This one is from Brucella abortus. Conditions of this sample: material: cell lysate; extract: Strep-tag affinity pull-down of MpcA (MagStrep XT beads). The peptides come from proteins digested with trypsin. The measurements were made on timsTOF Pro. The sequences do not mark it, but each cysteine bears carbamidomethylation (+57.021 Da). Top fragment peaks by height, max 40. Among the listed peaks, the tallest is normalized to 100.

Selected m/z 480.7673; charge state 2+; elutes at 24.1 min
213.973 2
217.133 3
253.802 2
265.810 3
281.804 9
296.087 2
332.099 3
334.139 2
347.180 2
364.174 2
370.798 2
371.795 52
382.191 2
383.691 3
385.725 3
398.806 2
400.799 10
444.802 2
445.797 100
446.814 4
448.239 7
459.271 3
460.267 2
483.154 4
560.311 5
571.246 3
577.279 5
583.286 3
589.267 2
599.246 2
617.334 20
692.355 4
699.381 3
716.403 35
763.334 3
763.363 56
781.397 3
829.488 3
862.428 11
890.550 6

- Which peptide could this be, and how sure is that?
  1. MIVGTGNLR, confident, 99%

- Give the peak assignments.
  716.403 is y7, 617.334 is y6, 560.311 is y5, 217.133 is a2, 459.271 is y4, 829.488 is y8, 699.381 is y7-NH3
Probably co-isolated: VVWEDSVK/2 at m/z 481.25, with 448.239 is y4, 577.279 is y5, 763.363 is y6, 862.428 is y7